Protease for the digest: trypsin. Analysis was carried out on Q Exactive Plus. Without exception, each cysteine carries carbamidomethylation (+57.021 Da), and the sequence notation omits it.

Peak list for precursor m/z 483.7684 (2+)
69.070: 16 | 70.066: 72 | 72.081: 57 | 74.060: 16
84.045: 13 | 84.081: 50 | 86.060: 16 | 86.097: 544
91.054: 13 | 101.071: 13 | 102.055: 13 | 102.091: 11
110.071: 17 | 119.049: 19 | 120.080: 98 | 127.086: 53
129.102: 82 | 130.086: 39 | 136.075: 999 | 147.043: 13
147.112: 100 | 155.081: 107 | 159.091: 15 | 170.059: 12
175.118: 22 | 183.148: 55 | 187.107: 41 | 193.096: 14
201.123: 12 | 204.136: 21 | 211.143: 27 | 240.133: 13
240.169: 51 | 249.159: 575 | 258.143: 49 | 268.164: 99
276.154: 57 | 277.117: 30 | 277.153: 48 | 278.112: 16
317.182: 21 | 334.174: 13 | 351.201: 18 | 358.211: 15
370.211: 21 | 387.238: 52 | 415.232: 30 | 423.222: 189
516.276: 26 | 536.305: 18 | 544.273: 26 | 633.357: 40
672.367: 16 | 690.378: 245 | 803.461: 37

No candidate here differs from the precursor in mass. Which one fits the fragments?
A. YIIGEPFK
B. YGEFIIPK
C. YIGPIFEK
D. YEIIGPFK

Answer: C

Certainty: 99%
Fragment annotation:
immonium P: 70.066
immonium E-H2O: 84.045
immonium K-NH3: 84.081
immonium L/I: 86.097
immonium E: 102.055
immonium F: 120.080
int GP-CO: 127.086
y1-H2O: 129.102
y1-NH3: 130.086
immonium Y: 136.075
y1: 147.112
int GP: 155.081
int PI-CO: 183.148
int PI: 211.143
a2: 249.159
y2-H2O: 258.143
int IGP: 268.164
y2: 276.154
int FE: 277.117
b2: 277.153
y5 2+: 317.182
b3: 334.174
int PIF: 358.211
int GPIF: 415.232
y3: 423.222
y4: 536.305
y5: 633.357
y6-H2O: 672.367
y6: 690.378
y7: 803.461